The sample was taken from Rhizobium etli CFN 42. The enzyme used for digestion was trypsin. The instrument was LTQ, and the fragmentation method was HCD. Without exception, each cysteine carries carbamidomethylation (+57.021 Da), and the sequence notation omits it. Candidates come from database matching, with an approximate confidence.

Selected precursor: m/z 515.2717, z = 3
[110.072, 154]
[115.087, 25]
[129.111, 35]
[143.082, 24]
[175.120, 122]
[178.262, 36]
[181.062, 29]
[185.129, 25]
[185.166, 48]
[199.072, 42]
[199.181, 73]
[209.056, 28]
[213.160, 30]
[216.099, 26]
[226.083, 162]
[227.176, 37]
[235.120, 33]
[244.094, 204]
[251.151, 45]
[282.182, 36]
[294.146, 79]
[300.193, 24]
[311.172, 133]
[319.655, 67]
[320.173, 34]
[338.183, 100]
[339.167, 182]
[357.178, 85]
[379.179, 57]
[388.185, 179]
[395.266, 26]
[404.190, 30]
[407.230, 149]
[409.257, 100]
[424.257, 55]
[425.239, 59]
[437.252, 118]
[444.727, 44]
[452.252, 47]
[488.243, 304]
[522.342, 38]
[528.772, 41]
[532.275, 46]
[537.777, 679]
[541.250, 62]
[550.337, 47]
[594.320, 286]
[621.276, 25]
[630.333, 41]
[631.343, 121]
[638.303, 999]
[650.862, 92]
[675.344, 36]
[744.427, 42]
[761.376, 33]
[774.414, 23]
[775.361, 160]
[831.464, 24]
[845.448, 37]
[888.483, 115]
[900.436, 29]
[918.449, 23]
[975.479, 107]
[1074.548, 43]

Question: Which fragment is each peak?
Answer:
175.12 → y1 +R
404.19 → y3 +ND
541.25 → y4 +H
638.30 → y5 +P
319.66 → y5²⁺
775.36 → y6 +H
388.19 → y6²⁺
444.73 → y7²⁺ +L
975.48 → y8 +S
488.24 → y8²⁺
1074.55 → y9 +V
537.78 → y9²⁺
594.32 → y10²⁺ +I
650.86 → y11²⁺ +L
244.09 → b2 +EN
357.18 → b3 +L
621.28 → y5-NH3
379.18 → y6-H2O²⁺
528.77 → y9-H2O²⁺
226.08 → b2-H2O
339.17 → b3-H2O
452.25 → b4-H2O
216.10 → a2
185.17 → internal-IV-CO
199.18 → internal-LI-CO
213.16 → internal-IV
227.18 → internal-LI
235.12 → internal-HP
251.15 → internal-LH
282.18 → internal-IVS-H2O
300.19 → internal-IVS
320.17 → internal-SLH-H2O
338.18 → internal-SLH
437.25 → internal-VSLH
110.07 → H immonium

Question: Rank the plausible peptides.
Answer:
#1 ENLIVSLHPHNDR (prob. 99%)
Likely interfering peptide: AAGSIVEEVR/2 at m/z 515.78, with b2 143.08, y4 532.28, y5 631.34, y6 744.43, y7 831.46, y8 888.48